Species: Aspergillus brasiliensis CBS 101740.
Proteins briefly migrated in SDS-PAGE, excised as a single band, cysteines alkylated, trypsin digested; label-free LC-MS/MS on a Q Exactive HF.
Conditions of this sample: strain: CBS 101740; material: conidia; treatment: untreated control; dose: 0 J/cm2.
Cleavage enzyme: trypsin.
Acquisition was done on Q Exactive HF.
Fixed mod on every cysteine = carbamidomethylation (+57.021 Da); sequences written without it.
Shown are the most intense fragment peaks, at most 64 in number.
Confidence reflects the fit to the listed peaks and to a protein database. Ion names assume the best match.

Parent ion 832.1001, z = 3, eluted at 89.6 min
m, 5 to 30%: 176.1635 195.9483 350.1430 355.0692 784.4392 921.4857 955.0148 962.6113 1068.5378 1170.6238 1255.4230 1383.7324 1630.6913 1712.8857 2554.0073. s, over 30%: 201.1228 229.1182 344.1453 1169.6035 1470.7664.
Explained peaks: {"201.1228": "a2", "229.1182": "b2", "344.1453": "b3", "784.4392": "y6", "921.4857": "y7", "955.0148": "y16^2+", "1068.5378": "y8", "1169.6035": "y9", "1383.7324": "y11", "1470.7664": "y12", "1712.8857": "y14"}
What it could be:
#1 DLDIEPVELSTLTFHYLLGYR, fairly high
PTMs: none
Elemental formula: C116H176N26O35
Precursor error: -0.3 ppm
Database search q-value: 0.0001
Protein's organism: Aspergillus brasiliensis
Order not fixed by the main ion series: D1-L2, I4-E5, P6-V7, E8-L9, T11-L12, Y16-R21